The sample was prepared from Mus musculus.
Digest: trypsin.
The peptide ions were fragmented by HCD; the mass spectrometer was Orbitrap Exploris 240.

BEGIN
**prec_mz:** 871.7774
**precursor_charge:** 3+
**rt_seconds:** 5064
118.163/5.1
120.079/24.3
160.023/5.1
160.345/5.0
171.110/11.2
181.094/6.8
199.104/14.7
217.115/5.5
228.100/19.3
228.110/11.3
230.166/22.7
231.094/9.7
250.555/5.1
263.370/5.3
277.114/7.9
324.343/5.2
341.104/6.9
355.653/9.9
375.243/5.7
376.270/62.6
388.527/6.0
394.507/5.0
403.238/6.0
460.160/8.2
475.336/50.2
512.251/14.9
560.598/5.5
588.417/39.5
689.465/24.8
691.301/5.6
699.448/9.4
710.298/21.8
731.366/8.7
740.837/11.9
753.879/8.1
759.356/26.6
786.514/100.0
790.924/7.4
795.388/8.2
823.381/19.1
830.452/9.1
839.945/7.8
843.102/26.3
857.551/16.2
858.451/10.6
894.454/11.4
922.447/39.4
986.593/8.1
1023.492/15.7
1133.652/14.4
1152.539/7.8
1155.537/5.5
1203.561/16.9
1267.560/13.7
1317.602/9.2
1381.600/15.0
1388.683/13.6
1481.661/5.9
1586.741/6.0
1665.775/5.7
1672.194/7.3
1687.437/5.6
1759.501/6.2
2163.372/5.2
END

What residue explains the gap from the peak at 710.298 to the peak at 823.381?
Gap 113.083: leucine or isoleucine (L/I), residue mass 113.084.

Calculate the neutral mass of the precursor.
The m/z less the proton mass (1.00728), all multiplied by 3, is 2612.310 Da.

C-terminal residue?
Lysine (K)

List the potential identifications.
RFVC[Carbamidomethyl]M[Oxidation]LVTEDNVFEAPTLVK[TMT6plex]
Conf.: 99%

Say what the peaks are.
[(120.079, "F immonium"), (171.110, "int. PT-CO"), (181.094, "int. PT-H2O"), (199.104, "int. PT"), (230.166, "tag ion"), (231.094, "int. TE"), (277.114, "int. FE"), (355.653, "b5++"), (375.243, "a3+"), (376.270, "y1+"), (403.238, "b3+"), (460.160, "int. TEDN"), (475.336, "y2+"), (512.251, "b8++"), (588.417, "y3+"), (689.465, "y4+"), (691.301, "b11++"), (710.298, "b5+"), (740.837, "b12++"), (786.514, "y5+"), (795.388, "a6+"), (823.381, "b6+"), (857.551, "y6+"), (858.451, "b7-CH4SO+"), (894.454, "a7+"), (922.447, "b7+"), (986.593, "y7+"), (1023.492, "b8+"), (1133.652, "y8+"), (1152.539, "b9+"), (1203.561, "b10-CH4SO+"), (1267.560, "b10+"), (1317.602, "b11-CH4SO+"), (1381.600, "b11+")]

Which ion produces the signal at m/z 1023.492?
What appears at m/z 1023.492 is b8+, namely the first 8 residues (RFVCMLVT), charge 1+.

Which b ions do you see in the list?
b3, b5, b6, b7, b8, b9, b10, b11 and b12.

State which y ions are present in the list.
y1, y2, y3, y4, y5, y6, y7 and y8.